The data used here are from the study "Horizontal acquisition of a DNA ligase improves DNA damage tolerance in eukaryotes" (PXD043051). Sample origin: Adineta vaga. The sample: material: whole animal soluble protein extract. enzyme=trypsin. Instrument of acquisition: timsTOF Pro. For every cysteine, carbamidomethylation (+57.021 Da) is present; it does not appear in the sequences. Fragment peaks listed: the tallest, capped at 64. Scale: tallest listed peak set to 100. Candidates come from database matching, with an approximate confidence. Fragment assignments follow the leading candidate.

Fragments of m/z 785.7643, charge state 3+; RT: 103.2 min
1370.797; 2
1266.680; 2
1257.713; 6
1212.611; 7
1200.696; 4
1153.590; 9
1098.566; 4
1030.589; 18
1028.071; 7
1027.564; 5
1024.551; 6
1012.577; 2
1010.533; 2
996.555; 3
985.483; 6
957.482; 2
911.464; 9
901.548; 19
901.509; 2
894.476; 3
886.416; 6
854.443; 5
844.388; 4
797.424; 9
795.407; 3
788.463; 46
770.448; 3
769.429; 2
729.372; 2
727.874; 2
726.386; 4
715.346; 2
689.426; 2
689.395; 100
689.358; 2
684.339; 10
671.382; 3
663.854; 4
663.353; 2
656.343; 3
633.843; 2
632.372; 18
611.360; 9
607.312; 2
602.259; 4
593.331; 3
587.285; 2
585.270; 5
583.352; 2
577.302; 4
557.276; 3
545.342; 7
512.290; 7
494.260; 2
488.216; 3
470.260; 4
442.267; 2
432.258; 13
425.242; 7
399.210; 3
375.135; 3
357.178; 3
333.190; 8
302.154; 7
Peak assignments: y3 +GTR at 333.190, y4 +V at 432.258, y5 +I at 545.342, y6 +S at 632.372, y7 +G at 689.395, y8 +V at 788.463, y9 +L at 901.548, y10 +E at 1030.589, y12 +GI at 1200.696, y13 +G at 1257.713, y14 +L at 1370.797, y20²⁺ at 1027.564, b3 +MAV at 302.154, b4 +P at 399.210, b5 +I at 512.290, b6 +V at 611.360, b7 +D at 726.386, b8 +C at 886.416, b9 +V at 985.483, b10 +L at 1098.566, b12 +GG at 1212.611, y7-H2O at 671.382, y8-H2O at 770.448, y9-H2O²⁺ at 442.267, y10-H2O at 1012.577, GGIE internal at 357.178, VDC internal at 375.135, PIVD internal at 425.242, IVDC internal at 488.216, PIVDC internal at 585.270, PIVDCV internal at 684.339, y20²⁺+i at 1028.071
Sequence: MAVPIVDCVLGGIELVGSIVGTR
Chance of being right: 99%
Chemical formula: C103H179N27O31S2
Precursor mass error: +0.4 ppm
Bonds covered: 18 of 22
Precursor neutral mass: 2354.271 Da
Order not shown by the fragments: M1-V3, G21-R23